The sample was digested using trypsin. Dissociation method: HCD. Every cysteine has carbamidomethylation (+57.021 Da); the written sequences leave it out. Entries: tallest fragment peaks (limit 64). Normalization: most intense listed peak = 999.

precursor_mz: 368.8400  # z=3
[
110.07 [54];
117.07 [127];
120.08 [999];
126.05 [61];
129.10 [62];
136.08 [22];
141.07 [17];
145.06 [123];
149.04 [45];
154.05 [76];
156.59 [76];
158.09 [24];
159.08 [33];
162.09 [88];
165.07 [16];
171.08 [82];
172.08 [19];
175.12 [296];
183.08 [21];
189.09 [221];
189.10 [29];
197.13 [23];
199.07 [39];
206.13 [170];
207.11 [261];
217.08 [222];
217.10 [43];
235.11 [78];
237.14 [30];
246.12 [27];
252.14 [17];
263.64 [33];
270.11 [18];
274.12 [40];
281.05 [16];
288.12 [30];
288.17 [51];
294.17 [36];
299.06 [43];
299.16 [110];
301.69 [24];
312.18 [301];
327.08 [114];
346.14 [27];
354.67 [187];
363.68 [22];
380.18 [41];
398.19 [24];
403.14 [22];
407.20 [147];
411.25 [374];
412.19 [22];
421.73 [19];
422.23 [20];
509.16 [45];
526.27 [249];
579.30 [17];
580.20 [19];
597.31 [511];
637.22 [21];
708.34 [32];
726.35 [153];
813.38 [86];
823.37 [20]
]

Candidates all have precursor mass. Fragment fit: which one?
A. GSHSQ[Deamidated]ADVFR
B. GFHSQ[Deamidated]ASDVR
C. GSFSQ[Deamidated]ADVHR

Selected: C, GSFSQ[Deamidated]ADVHR. b and y ions matched: 2 for A, 1 for B and 14 for C.

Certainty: 99%
Identified fragments: 175.12 y1, 312.18 y2, 156.59 y2++, 411.25 y3, 206.13 y3++, 526.27 y4, 263.64 y4++, 597.31 y5, 299.16 y5++, 726.35 y6, 363.68 y6++, 813.38 y7, 407.20 y7++, 145.06 b2, 158.09 y1-NH3, 294.17 y2-H2O, 579.30 y5-H2O, 708.34 y6-H2O, 354.67 y6-H2O++, 398.19 y7-H2O++, 274.12 b3-H2O, 117.07 a2, 189.09 SQ[Deamidated]-CO internal, 199.07 SQ[Deamidated]-H2O internal, 207.11 SF-CO internal, 217.08 SQ[Deamidated] internal, 217.10 SF-H2O internal, 235.11 SF internal, 237.14 VH internal, 270.11 SQ[Deamidated]A-H2O internal, 288.12 SQ[Deamidated]A internal, 403.14 SQ[Deamidated]AD internal, 110.07 Imm-H, 120.08 Imm-F